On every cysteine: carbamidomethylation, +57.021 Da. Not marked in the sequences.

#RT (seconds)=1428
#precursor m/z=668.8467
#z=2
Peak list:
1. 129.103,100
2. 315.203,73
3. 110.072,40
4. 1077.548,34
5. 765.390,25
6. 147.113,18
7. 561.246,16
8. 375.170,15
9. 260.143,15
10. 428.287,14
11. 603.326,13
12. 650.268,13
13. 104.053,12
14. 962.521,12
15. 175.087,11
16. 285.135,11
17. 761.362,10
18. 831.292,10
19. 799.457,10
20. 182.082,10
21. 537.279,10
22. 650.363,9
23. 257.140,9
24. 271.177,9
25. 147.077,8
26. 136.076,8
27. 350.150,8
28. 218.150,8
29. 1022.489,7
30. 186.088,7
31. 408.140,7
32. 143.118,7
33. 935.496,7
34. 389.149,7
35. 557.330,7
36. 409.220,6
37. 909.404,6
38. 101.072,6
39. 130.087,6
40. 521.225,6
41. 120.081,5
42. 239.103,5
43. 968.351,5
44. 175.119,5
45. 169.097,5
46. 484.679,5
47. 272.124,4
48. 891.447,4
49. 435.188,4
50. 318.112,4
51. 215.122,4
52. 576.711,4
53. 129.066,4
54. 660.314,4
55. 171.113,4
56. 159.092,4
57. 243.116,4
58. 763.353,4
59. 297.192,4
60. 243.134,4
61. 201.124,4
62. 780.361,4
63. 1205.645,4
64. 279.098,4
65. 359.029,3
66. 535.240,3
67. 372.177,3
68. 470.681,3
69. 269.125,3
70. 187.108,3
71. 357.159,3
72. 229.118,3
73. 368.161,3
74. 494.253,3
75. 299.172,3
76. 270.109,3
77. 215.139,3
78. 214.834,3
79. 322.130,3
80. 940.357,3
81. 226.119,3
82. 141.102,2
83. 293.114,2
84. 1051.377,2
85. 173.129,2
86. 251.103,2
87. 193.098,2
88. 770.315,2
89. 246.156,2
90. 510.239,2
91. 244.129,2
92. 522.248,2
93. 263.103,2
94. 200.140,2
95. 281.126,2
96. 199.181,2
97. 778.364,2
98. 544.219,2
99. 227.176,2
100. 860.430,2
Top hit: MKDYEIEIPAK [almost certain, 99%]
Mods: none | Matched intensity: 50% | Backbone bonds with an ion: 9 of 10 | Neutral mass: 1335.679 Da
Annotation: 104.053 (M immonium), 129.103 (y1-H2O), 130.087 (y1-NH3), 136.076 (Y immonium), 147.113 (y1), 200.140 (y2-H2O), 201.124 (y2-NH3), 218.150 (y2), 243.116 (b2-NH3), 260.143 (b2), 297.192 (y3-H2O), 315.203 (y3), 357.159 (b3-H2O), 372.177 (internal-EIE), 375.170 (b3), 408.140 (internal-DYE), 428.287 (y4), 521.225 (internal-DYEI), 535.240 (internal-YEIE), 557.330 (y5), 603.326 (y10++), 780.361 (b6), 799.457 (y7), 909.404 (b7), 962.521 (y8), 1022.489 (b8), 1077.548 (y9), 1205.645 (y10)

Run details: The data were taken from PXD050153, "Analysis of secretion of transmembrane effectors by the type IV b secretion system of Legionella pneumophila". The sample was obtained from Legionella pneumophila. The sample was digested using trypsin. Acquired on Q Exactive with HCD.